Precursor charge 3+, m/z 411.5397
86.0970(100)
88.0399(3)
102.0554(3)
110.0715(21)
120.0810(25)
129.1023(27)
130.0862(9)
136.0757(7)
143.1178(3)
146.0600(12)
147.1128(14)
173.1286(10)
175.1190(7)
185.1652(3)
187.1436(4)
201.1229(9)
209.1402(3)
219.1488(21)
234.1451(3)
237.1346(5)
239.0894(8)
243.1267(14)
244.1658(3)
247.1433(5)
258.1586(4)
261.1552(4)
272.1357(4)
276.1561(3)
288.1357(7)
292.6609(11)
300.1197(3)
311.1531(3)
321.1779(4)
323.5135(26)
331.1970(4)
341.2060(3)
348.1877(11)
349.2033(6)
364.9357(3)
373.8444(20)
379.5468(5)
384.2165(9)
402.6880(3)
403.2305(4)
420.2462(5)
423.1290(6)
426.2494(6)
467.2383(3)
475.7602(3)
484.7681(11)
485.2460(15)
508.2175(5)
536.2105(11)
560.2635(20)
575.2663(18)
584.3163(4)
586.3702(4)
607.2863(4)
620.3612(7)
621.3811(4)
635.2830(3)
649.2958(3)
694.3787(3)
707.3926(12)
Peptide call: LC(+47.98)RDLVHSNK
Match confidence: 90%
Modified residues: trioxidation on C2
Precursor mass error: -0.5 ppm
Bonds covered: 8 of 9
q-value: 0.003
Observed mass: 1231.597 Da
Order not fixed by the main ion series: R3-D4
Assigned peaks: 86.10 [immonium L/I], 88.04 [immonium D], 110.07 [immonium H], 129.10 [y1-H2O+], 130.09 [y1-NH3+], 147.11 [y1+], 209.14 [internal VH-CO], 237.13 [internal VH], 243.13 [y4++], 261.16 [y2+], 272.14 [internal RD], 292.66 [y5++], 323.51 [y8+++], 348.19 [y3+], 349.20 [y6++], 373.84 [y9+++], 423.13 [internal C(+47.98)RD], 467.24 [y4-H2O+], 475.76 [y8-H2O++], 484.77 [y8++], 485.25 [y4+], 508.22 [a4+], 536.21 [b4+], 560.26 [y9++], 584.32 [y5+], 649.30 [b5+]

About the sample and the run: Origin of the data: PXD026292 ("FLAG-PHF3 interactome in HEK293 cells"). This one is from Homo sapiens. The study identifies PHF3 as a reader of the phosphorylated RNA polymerase II C-terminal domain and a regulator of transcription and mRNA stability. This dataset maps the PHF3 interactome: FLAG-tagged PHF3 was transiently expressed in HEK293T cells and immunoprecipitated with anti-FLAG beads, with empty-vector immunoprecipitations as controls, across several independent experiments. Sample details: strain: HEK293T; material: cells (anti-FLAG immunoprecipitate); time: 48 h after transfection. Proteolytic enzyme: trypsin. The mass spectrometer used was Q Exactive, with HCD as the fragmentation method.